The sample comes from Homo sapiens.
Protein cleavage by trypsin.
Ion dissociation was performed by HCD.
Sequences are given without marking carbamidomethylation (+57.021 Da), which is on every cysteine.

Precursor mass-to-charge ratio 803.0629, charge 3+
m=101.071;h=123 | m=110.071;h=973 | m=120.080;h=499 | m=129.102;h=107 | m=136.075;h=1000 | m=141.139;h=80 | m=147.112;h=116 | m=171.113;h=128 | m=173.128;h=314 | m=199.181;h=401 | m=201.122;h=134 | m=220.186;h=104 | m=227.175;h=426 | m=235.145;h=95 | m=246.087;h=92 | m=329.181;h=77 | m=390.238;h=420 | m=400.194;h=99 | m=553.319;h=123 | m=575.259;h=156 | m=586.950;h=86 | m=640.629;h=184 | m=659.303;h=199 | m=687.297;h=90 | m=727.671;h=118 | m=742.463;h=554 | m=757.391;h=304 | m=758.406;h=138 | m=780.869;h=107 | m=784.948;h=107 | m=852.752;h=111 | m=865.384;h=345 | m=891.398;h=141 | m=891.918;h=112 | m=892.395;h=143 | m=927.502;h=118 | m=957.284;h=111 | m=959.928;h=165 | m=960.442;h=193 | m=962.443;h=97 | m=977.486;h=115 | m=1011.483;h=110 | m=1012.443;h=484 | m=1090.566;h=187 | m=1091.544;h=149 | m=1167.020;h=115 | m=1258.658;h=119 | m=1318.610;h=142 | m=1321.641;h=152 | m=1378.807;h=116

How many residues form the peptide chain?
Length: 20 residues.

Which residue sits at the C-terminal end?
Lysine (K)

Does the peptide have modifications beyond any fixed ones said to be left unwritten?
No.

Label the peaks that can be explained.
  147.112 y1+ +K
  865.384 y7+
  1012.443 y8+ +F
  575.259 y9++ +H
  659.303 y11++ +PA
  891.398 y15++
  959.928 y16++ +H
  727.671 y18+++ +YV
  227.175 b2+ +LL
  390.238 b3+ +Y
  757.391 b6+ +VHM
  927.502 b8+ +LG
  1090.566 b9+ +Y
  1258.658 b11+ +PA
  129.102 y1-H2O+
  199.181 a2+
  171.113 internal LG
  400.194 internal YVH
  101.071 imm(Q)
  110.071 imm(H)
  120.080 imm(F)
  136.075 imm(Y)

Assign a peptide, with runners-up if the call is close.
LLYVHMLGYPAHFGQMECLK
Confidence: 99%